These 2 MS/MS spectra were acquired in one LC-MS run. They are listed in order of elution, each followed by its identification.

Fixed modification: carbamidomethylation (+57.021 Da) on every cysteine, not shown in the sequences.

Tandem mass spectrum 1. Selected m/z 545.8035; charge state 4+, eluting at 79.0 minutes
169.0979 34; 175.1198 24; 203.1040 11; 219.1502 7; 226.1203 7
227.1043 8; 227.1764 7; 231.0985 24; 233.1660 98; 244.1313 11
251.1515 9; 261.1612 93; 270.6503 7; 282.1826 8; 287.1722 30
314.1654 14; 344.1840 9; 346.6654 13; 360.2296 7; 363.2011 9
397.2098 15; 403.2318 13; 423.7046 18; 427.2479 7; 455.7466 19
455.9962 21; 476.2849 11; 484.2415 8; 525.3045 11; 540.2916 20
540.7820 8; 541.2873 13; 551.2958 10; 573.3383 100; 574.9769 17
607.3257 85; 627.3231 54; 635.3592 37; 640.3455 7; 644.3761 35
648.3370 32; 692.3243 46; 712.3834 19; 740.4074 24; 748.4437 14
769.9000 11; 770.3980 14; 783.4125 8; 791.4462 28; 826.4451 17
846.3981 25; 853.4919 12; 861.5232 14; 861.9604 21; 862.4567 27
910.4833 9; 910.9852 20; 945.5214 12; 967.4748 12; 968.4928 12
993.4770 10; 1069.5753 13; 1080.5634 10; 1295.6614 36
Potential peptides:
  LFVPALDKPETDLLSHLDR selected as M+1 | 0.90
Modified residues: none
Molecular formula: C99H159N25O30
Bond coverage: 15 of 18
Stretches of unproven order: L1-F2, P9-E10, T11-D12
Peak assignments: 175.1198: y1 | 403.2318: y3 | 540.2916: y4 | 270.6503: y4(2+) | 627.3231: y5 | 314.1654: y5(2+) | 740.4074: y6 | 853.4919: y7 | 427.2479: y7(2+) | 1069.5753: y9 | 1295.6614: y11 | 648.3370: y11(2+) | 712.3834: y12(2+) | 769.9000: y13(2+) | 826.4451: y14(2+) | 551.2958: y14(3+) | 861.9604: y15(2+) | 574.9769: y15(3+) | 910.4833: y16(2+) | 607.3257: y16(3+) | 455.7466: y16(4+) | 640.3455: y17(3+) | 261.1612: b2 | 360.2296: b3 | 945.5214: b17(2+) | 233.1660: a2 | 169.0979: int PA | 203.1040: int ET-28 | 227.1043: int PE | 227.1764: int LL | 231.0985: int ET | 244.1313: int DK | 251.1515: int HL | 282.1826: int PAL | 397.2098: int PALD | 525.3045: int PALDK | 455.9962: y16(4+)+i | 770.3980: y13(2+)+i | 862.4567: y15(2+)+i | 910.9852: y16(2+)+i

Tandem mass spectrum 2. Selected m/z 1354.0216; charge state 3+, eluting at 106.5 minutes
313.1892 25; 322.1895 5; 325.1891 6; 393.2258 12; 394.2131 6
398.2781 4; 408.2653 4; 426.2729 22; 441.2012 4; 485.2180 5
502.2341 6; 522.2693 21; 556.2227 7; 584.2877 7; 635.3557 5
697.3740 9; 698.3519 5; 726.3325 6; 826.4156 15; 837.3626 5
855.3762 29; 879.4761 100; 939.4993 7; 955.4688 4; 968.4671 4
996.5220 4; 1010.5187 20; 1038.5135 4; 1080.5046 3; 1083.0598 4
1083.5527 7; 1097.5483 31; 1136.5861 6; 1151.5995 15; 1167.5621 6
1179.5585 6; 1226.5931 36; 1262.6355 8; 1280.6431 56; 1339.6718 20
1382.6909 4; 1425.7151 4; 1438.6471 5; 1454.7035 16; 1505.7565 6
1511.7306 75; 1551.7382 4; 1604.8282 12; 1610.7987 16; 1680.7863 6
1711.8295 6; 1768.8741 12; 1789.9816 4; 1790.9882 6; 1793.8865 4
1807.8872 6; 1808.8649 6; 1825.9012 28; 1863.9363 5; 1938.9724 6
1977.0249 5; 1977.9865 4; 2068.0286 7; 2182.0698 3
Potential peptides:
  QALIPVDEDGLEP[Oxidation]QVCVIELGGTVGDIESMPFIEAFR | 0.90
Modified residues: oxidation on P13
Molecular formula: C179H283N43O60S2
Mass error: +14.1 ppm
Bond coverage: 22 of 36
Stretches of unproven order: Q1-L3, P5-G10, P13-I18, P31-F32, F36-R37
Peak assignments: 322.1895: y2 | 393.2258: y3 | 522.2693: y4 | 635.3557: y5 | 879.4761: y7 | 1010.5187: y8 | 1097.5483: y9 | 1226.5931: y10 | 1339.6718: y11 | 1454.7035: y12 | 1511.7306: y13 | 1610.7987: y14 | 1711.8295: y15 | 1768.8741: y16 | 1825.9012: y17 | 1938.9724: y18 | 2068.0286: y19 | 313.1892: b3 | 426.2729: b4 | 1038.5135: b10 | 1151.5995: b11 | 1280.6431: b12 | 1807.8872: y17-18 | 1808.8649: y17-17 | 408.2653: b4-18 | 1262.6355: b12-18 | 398.2781: a4 | 441.2012: int PVDE | 502.2341: int CVIE

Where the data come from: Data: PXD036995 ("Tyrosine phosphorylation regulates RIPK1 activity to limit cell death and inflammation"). The sample is from Homo sapiens. The study asks how tyrosine phosphorylation of RIPK1 regulates TNF-induced cell death and inflammation. For the proteomics part, Flag-tagged human RIPK1 was overexpressed in HEK293T cells and immunoprecipitated to identify associated proteins, including candidate kinases, by LC-MS/MS of excised gel bands. Sample details: strain: HEK293T; material: cells; genotype: overexpression of Flag-tagged human RIPK1; treatment: anti-Flag pull-down of Flag-RIPK1; extract: anti-Flag immunoprecipitate, in-gel tryptic digest. Protein cleavage by trypsin. Precursors were fragmented using HCD; instrument: Orbitrap Fusion.